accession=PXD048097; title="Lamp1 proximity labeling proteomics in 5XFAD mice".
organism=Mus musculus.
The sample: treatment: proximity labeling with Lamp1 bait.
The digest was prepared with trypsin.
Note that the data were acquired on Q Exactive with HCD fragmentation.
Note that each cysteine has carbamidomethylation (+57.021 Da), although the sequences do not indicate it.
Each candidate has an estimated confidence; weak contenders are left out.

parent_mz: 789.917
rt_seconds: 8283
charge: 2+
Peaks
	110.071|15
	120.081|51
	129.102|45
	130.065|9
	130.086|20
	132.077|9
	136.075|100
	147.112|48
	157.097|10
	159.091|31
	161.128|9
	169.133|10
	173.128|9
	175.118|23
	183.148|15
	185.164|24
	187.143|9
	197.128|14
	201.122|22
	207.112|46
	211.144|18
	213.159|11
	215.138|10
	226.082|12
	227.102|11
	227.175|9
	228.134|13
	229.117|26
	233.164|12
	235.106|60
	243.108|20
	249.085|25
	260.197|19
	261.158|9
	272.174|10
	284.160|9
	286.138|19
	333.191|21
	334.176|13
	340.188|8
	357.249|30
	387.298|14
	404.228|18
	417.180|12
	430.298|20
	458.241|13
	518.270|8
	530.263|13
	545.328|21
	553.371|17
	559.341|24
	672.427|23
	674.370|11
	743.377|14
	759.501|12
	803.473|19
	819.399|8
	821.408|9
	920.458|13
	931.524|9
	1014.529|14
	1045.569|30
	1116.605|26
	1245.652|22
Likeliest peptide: no confident match
Observed mass: 1577.819 Da